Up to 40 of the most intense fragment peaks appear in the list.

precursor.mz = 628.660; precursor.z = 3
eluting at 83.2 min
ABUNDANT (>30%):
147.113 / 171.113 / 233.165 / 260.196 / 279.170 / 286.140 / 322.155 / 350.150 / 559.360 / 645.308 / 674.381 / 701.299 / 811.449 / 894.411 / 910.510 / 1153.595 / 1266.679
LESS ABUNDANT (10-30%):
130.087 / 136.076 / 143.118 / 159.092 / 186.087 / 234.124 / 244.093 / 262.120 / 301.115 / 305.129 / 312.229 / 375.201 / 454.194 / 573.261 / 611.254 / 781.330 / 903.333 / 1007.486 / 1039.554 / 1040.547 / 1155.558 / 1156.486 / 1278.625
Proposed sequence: LGDANFINEVHDWILK, 99%
Formula: C87H130N22O25; Monoisotopic mass: 1882.9577 Da; Explained intensity: 59%; Taxon: Sordaria macrospora; Measured neutral mass: 1882.958 Da; Order not shown by the fragments: L1-G2, A4-F6, W13-I14
Explained peaks:
y1-NH3	130.09
a2	143.12
y1	147.11
imm W	159.09
b2	171.11
int(AN)	186.09
int(NF-CO)	234.12
int(NE)	244.09
y2	260.20
int(NF)	262.12
b3	286.14
int(DAN)	301.12
int(NFI)	375.20
b5-NH3	454.19
y4	559.36
y5	674.38
y6	811.45
y7	910.51
y8	1039.55
y9	1153.60
y10	1266.68

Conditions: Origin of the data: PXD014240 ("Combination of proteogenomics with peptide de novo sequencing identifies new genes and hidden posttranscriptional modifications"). Organism: Sordaria macrospora. Sample conditions: strain: R19027 (wild type); genotype: wild type; genome: PRJNA391581; material: mycelium; time: 7 days; medium: BMM liquid medium; method: trypsin digestion, pH 8. Peptides were produced with trypsin as the protease.